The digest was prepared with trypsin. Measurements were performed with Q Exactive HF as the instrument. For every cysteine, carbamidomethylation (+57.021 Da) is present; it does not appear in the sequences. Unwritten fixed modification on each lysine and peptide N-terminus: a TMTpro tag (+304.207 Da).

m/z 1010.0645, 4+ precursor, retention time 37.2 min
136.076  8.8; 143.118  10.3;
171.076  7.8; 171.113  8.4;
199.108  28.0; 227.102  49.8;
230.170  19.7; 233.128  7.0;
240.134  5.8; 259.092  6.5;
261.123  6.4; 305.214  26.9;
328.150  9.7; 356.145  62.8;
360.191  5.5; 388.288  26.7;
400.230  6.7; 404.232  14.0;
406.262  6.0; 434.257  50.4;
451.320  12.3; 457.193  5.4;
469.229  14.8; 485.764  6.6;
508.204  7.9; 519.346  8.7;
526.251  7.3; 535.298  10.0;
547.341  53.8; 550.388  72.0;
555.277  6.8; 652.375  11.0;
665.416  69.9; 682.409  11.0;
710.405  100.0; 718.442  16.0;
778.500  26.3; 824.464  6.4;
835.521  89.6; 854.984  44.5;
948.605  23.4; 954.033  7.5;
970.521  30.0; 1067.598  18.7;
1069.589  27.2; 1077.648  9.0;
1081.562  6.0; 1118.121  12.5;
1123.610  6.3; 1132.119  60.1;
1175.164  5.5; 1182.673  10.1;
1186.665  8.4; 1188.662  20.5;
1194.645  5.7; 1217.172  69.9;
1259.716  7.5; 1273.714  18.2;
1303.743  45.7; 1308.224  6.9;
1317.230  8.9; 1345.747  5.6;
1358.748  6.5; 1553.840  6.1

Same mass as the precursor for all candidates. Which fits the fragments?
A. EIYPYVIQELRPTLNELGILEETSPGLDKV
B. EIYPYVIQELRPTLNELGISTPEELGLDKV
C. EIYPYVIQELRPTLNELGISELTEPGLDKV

Candidate B: EIYPYVIQELRPTLNELGISTPEELGLDKV. Counting the matched b and y ions gives 17 for A, 22 for B and 18 for C.

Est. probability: 0.99
Peaks accounted for: b3 at 710.405, y5 at 835.521, y2 at 550.388, b18++ at 1217.172, y3 at 665.416, internal PEE at 356.145, b16++ at 1132.119, b2 at 547.341, b1 at 434.257, internal PE at 227.102, y9 at 1303.743, b11++ at 854.984, b5 at 970.521, internal PT at 199.108, b6 at 1069.589, whole tag at 305.214, y4 at 778.500, y6 at 948.605, b17++ at 1188.662, b15++ at 1067.598, b19++ at 1273.714, internal GLDK at 718.442, internal PEEL at 469.229, y9++ at 652.375, a3 at 682.409, internal LG-CO at 143.118, b7 at 1182.673, internal TPE at 328.150, y7 at 1077.648, b20++ at 1317.230, imm. Y at 136.076, a2 at 519.346, internal LG at 171.113, b13++ at 954.033, internal PEELG at 526.251, internal YP-CO at 233.128, b20-H2O++ at 1308.224, internal PTLNE at 555.277, internal EE at 259.092, b21-H2O++ at 1358.748, internal YP at 261.123, b16-NH3++ at 1123.610, a1 at 406.262, internal PYV at 360.191, internal TPEE at 457.193